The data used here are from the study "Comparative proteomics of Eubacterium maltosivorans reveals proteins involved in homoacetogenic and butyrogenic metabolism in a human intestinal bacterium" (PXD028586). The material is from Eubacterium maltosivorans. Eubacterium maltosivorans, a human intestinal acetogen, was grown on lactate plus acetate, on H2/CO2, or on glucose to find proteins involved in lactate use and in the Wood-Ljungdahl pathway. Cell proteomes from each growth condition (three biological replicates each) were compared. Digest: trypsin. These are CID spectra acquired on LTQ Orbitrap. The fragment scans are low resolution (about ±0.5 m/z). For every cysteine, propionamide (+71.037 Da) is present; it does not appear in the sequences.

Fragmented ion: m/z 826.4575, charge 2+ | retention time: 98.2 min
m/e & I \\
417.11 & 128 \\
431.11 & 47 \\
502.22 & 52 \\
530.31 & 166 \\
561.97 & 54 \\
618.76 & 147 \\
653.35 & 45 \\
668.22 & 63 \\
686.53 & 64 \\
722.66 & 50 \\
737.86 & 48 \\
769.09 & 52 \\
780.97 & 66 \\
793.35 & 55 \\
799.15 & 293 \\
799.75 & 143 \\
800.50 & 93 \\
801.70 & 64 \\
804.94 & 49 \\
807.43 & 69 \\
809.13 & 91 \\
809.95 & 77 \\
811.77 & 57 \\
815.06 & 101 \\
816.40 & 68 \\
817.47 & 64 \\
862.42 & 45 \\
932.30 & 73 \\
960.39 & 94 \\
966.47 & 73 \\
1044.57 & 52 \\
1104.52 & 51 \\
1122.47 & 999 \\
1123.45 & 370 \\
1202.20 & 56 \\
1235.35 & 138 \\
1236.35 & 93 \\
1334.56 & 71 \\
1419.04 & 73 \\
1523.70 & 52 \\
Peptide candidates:
1. GFIVLPSDHPLIESK (prob. 90%)
Mods: none
Chemical formula: C77H122N18O22
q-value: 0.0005
Protein: Electron transport complex protein RnfC (CPZ25_010660, A0A4P9C8F2)
Position in protein: 224-238
Annotated peaks: b4 at 417.11, a5 at 502.22, b5 at 530.31, y10^2 at 561.97, y11^2 at 618.76, b9 at 966.47, y10-H2O at 1104.52, y10 at 1122.47, y10 isotope at 1123.45, y11 at 1235.35, y11 isotope at 1236.35, y12 at 1334.56